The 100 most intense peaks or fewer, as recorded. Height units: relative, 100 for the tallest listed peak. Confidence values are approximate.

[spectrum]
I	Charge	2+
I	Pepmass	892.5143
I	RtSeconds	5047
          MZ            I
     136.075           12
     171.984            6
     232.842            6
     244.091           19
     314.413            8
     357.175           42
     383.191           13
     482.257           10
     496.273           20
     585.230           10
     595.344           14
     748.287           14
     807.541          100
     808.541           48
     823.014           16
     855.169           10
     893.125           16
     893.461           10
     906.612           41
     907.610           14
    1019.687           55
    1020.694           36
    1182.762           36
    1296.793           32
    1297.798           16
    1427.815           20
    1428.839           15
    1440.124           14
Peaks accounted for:
ion	m/z
Y immonium	136.075
b2	244.091
b3	357.175
b5-NH3	585.230
b6-NH3	748.287
y7	807.541
y7 M+1	808.541
y8	906.612
y8 M+1	907.610
y9	1019.687
y9 M+1	1020.694
y10	1182.762
y11	1296.793
y11 M+1	1297.798
y12	1427.815
Putative peptide: QDIMNYIVPILVLPR 99%
Mods: none
Formula: C83H138N20O21S
Mass error: +4.2 ppm
Backbone bonds with an ion: 7 of 14
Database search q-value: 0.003
Protein: Bactericidal permeability-increasing protein (BPI, P17213)
Position in protein: 433-447
Observed mass: 1783.014 Da
Order not fixed by the main ion series: Q1-D2, P9-R15

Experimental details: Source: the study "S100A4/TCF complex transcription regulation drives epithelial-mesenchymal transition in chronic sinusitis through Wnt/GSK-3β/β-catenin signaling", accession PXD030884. Source species: Homo sapiens. Tissue proteins digested in solution with trypsin after DTT reduction and iodoacetamide alkylation, C18 cleanup; EASY-nLC 1000 C18 nanoLC, 90 min gradient, Q Exactive Plus Orbitrap, data-dependent top-10 HCD, label-free MaxQuant quantification. Peptides were generated by digestion with trypsin. Fragmentation was done with HCD.